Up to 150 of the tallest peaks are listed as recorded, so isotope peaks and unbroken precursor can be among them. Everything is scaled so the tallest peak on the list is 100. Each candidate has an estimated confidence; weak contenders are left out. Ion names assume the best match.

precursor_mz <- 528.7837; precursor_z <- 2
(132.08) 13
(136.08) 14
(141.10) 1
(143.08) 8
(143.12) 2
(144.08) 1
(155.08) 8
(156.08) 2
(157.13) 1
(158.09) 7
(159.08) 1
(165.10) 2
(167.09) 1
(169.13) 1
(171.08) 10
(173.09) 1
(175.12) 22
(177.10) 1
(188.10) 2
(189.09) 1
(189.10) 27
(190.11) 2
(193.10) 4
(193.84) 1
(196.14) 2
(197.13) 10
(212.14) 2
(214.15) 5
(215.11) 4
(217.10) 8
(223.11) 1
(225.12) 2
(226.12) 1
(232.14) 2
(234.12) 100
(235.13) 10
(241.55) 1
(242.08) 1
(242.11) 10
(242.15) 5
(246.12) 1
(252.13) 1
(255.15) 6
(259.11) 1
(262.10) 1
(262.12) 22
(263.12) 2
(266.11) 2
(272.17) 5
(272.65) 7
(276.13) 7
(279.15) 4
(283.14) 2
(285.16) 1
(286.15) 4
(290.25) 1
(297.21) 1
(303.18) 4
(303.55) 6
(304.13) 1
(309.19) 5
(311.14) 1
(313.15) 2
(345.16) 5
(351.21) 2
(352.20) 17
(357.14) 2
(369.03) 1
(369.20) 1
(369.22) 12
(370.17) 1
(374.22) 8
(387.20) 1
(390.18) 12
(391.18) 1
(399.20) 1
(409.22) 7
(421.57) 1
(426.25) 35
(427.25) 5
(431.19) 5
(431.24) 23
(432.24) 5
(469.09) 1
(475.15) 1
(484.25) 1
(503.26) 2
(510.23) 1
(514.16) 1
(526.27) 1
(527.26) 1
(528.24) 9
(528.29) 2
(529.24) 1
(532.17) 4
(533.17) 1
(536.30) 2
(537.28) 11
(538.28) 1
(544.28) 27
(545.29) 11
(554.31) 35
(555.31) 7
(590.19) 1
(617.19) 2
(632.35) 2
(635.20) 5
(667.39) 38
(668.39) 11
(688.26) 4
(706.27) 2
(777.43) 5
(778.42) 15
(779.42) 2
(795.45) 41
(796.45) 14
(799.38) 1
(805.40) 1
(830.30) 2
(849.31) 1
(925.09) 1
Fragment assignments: 155.08 -> GP internal, 158.09 -> y1-NH3, 175.12 -> y1, 214.15 -> QI-CO internal, 234.12 -> a2, 235.13 -> a2 M+1, 242.15 -> QI internal, 252.13 -> GPP internal, 255.15 -> y2-NH3, 262.12 -> b2, 263.12 -> b2 M+1, 272.17 -> y2, 276.13 -> FQ internal, 283.14 -> QGP internal, 351.21 -> y3-H2O, 352.20 -> y3-NH3, 369.22 -> y3, 390.18 -> b3, 391.18 -> b3 M+1, 409.22 -> y4-NH3, 426.25 -> y4, 427.25 -> y4 M+1, 503.26 -> b4, 537.28 -> y5-NH3, 538.28 -> y5-NH3 M+1, 554.31 -> y5, 555.31 -> y5 M+1, 667.39 -> y6, 668.39 -> y6 M+1, 778.42 -> y7-NH3, 795.45 -> y7, 796.45 -> y7 M+1
Candidate peptides:
1. [Carbamidomethyl]-GFQIQGPPR (confidence 70%)
Observed mass: 1055.553 Da

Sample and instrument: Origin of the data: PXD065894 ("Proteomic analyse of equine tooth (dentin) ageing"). Source organism: Equus caballus. Sample conditions: material: dentin. enzyme=trypsin. Instrument | Q Exactive HF.